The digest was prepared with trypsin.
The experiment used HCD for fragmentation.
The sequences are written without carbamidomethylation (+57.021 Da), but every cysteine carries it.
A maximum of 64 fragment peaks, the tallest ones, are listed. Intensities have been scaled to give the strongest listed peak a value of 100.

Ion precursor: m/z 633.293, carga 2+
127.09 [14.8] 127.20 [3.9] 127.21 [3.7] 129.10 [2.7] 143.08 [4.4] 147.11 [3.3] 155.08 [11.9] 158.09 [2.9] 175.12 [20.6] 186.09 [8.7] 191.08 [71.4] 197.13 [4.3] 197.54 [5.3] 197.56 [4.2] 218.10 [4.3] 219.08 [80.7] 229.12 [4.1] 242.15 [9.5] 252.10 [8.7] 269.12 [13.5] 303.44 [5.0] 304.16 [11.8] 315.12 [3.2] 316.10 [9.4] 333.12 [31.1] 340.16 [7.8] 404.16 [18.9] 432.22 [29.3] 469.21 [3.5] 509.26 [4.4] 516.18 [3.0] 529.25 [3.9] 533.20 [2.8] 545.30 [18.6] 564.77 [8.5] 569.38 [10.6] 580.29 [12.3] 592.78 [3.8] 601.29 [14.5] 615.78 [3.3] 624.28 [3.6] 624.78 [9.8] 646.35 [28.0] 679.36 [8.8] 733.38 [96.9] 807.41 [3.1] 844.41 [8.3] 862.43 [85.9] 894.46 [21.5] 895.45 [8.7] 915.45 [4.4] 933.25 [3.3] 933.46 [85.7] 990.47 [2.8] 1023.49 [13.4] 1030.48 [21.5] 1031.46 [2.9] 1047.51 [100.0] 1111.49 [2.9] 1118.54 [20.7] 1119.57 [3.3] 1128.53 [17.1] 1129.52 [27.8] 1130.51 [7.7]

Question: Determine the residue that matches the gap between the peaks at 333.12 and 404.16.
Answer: A gap of 71.04 fits alanine (A), residue mass 71.04.

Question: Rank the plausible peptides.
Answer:
  M(ox)ANAESTIQER (almost certain)

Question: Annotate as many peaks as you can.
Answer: 175.12 y1 +R, 304.16 y2 +E, 432.22 y3 +Q, 545.30 y4 +I, 646.35 y5 +T, 733.38 y6 +S, 862.43 y7 +E, 933.46 y8 +A, 1047.51 y9 +N, 1118.54 y10 +A, 219.08 b2 +M(ox)A, 333.12 b3 +N, 404.16 b4 +A, 533.20 b5 +E, 158.09 y1-NH3, 844.41 y7-H2O, 915.45 y8-H2O, 1030.48 y9-NH3, 155.08 b2-CH4SO, 269.12 b3-CH4SO, 316.10 b3-NH3, 340.16 b4-CH4SO, 516.18 b5-NH3, 191.08 a2, 601.29 parent-CH4SO^2+, 624.28 parent-H2O^2+, 624.78 parent-NH3^2+, 186.09 AN internal, 242.15 IQ internal

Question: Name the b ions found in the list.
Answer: b2, b3, b4 and b5.

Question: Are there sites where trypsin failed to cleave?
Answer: Zero missed sites.